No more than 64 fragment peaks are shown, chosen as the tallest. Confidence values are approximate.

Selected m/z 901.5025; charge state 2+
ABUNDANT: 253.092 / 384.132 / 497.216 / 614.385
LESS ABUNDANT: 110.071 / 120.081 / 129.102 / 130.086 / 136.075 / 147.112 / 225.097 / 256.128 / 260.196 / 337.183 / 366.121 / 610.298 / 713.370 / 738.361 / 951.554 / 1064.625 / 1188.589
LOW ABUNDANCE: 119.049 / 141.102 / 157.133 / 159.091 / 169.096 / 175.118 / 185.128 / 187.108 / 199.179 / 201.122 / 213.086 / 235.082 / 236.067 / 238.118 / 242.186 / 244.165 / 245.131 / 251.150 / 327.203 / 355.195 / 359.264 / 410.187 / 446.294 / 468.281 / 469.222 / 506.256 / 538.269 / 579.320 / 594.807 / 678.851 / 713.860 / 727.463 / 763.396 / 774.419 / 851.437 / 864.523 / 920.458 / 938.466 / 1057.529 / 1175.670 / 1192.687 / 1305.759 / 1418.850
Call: DHMLLQLSHLPASVLK (confidence 0.99)
Chemical formula: C81H136N22O22S
Error: -0.9 ppm
Explained intensity: 83%
Bond coverage: 13 of 15
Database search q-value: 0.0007
Order not fixed by the main ion series: D1-H2, P11-A12
Identified fragments: 253.092 = b_2 | 384.132 = b_3 | 614.385 = y_6 | 497.216 = b_4 | 129.102 = y_1-H2O | 610.298 = b_5 | 147.112 = y_1 | 951.554 = y_9 | 110.071 = Imm-H | 260.196 = y_2 | 366.121 = b_3-H2O | 713.370 = b_13-H2O 2+ | 738.361 = b_6 | 225.097 = a_2 | 1064.625 = y_10 | 256.128 = PAS internal | 130.086 = y_1-NH3 | 238.118 = PAS-H2O internal | 713.860 = b_13-NH3 2+ | 727.463 = y_7 | 538.269 = b_9 2+ | 355.195 = PASV internal | 678.851 = b_12 2+ | 594.807 = b_10 2+ | 1305.759 = y_12 | 235.082 = b_2-H2O | 446.294 = y_4 | 851.437 = b_7 | 1192.687 = y_11 | 864.523 = y_8 | 468.281 = PASVL internal | 359.264 = y_3 | 169.096 = PA internal | 141.102 = PA-CO internal | 938.466 = b_8 | 469.222 = a_4 | 187.108 = SV internal | 920.458 = b_8-H2O | 201.122 = LS internal | 763.396 = b_14-NH3 2+ | 1175.670 = y_11-NH3 | 1418.850 = y_13 | 1057.529 = b_9-H2O | 251.150 = HL internal | 245.131 = ML internal | 242.186 = y_2-H2O

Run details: Source organism: Saccharomycopsis capsularis. Conditions of this sample: strain: NRRL Y-17639; genotype: wild type; material: cells; medium: YPD agar; time: vegetative growth, 3 days. The proteins had been digested by trypsin. Measured on Q Exactive. Peaks come from MaxQuant's processed lists, in which most multiply charged fragments are given as 1+.